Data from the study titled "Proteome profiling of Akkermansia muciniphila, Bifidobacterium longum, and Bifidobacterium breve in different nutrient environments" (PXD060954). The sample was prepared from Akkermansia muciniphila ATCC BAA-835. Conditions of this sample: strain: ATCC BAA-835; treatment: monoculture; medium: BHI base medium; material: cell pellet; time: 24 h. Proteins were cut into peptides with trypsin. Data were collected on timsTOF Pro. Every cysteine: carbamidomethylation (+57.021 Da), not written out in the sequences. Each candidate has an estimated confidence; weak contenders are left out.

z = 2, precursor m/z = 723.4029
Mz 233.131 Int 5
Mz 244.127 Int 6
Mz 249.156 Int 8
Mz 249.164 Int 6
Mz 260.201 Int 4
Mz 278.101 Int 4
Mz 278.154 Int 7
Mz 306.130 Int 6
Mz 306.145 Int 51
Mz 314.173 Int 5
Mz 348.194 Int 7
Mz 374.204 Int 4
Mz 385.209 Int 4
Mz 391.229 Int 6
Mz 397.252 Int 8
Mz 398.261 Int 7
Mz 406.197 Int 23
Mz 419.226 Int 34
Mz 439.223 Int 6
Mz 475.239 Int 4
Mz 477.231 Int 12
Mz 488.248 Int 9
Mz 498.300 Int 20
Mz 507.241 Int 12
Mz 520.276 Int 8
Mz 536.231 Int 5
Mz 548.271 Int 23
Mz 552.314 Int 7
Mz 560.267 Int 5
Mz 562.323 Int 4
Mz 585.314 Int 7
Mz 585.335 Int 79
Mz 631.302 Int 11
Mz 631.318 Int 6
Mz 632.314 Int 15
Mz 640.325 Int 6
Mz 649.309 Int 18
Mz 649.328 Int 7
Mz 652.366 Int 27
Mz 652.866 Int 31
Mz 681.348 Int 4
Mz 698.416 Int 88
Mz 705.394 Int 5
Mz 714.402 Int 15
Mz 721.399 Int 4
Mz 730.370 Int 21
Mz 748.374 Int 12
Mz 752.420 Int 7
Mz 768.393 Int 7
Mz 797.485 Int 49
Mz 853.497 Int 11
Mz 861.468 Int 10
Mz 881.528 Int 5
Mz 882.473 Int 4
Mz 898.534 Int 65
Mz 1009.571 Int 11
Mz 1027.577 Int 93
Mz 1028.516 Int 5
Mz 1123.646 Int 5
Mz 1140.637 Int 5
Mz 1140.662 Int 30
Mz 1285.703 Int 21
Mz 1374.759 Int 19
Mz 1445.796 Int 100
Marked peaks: 260.201 [y2], 397.252 [y3], 498.300 [y4], 585.335 [y5], 698.416 [y6], 797.485 [y7], 898.534 [y8], 1027.577 [y9], 1140.662 [y10], 652.366 [y11^2+], 1374.759 [y12], 306.145 [b3], 419.226 [b4], 548.271 [b5], 649.328 [b6], 748.374 [b7], 861.468 [b8], 1009.571 [y9-18], 1123.646 [y10-17], 562.323 [y10-17^2+], 1285.703 [y11-18], 631.302 [b6-18], 730.370 [b7-18], 278.154 [a3], 520.276 [a5], 714.402 [prec-18^2+], 1445.796 [prec], 348.194 [int. AYL], 406.197 [int. YLE], 477.231 [int. AYLE], 507.241 [int. YLET], 652.866 [y11^2+ 13C]
Peptide matches:
#1 AAYLETVLSTHLK [confident, 99%]
Modifications: none; Formula: C66H108N16O20; Calculated mass: 1444.7926 Da; Precursor mass error: -0.9 ppm; Bond coverage: 11 of 12; Protein: Tetratricopeptide TPR_2 repeat protein (Amuc_0025, B2UL83); Position in protein: 533-545; Taxon: Akkermansia muciniphila; Order not fixed by the main ion series: L12-K13